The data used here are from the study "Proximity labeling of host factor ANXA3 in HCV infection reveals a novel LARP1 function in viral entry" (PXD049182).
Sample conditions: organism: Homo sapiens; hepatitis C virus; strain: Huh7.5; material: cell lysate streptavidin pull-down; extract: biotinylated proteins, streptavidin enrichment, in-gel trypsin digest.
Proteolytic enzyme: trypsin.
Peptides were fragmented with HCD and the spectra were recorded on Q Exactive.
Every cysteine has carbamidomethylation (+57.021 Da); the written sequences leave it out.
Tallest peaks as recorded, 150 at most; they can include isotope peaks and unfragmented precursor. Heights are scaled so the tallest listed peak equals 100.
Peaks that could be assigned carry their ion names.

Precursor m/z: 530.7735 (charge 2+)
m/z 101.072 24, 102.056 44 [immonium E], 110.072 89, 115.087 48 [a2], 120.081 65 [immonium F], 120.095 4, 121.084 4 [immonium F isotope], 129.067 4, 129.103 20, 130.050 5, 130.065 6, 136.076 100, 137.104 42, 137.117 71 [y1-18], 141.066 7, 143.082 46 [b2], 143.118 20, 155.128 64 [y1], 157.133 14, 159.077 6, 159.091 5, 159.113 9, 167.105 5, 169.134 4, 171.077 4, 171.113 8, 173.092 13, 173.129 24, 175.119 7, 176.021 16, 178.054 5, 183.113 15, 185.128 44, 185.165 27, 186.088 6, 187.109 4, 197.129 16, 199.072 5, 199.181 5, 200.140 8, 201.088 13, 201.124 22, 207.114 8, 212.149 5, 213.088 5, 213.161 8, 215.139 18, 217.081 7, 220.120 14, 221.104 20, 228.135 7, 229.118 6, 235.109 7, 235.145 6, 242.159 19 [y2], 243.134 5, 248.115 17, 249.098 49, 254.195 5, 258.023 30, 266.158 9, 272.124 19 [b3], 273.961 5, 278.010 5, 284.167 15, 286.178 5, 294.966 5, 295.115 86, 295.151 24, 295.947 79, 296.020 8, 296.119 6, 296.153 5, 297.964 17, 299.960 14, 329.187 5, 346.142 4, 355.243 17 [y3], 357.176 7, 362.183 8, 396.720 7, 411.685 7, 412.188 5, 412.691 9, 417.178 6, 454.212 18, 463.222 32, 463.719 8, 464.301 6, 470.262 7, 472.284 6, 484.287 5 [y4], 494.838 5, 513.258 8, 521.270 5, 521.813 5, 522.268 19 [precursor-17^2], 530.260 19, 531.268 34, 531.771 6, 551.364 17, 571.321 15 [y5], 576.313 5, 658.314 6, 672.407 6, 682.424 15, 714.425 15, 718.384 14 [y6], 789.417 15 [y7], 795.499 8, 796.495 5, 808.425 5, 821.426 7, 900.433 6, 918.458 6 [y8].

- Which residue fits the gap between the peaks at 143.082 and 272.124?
  Gap 129.042: glutamate (E), residue mass 129.043.

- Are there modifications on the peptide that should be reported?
  Affirmative: a heavy SILAC label on K10.

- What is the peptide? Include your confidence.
  AAEAFSELSK[Label:13C(6)15N(2)]
Confidence: 0.99
Other candidates: none found

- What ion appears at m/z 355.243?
  The peak at m/z 355.243 belongs to y3, i.e. the last 3 residues (LSK), charge 1+.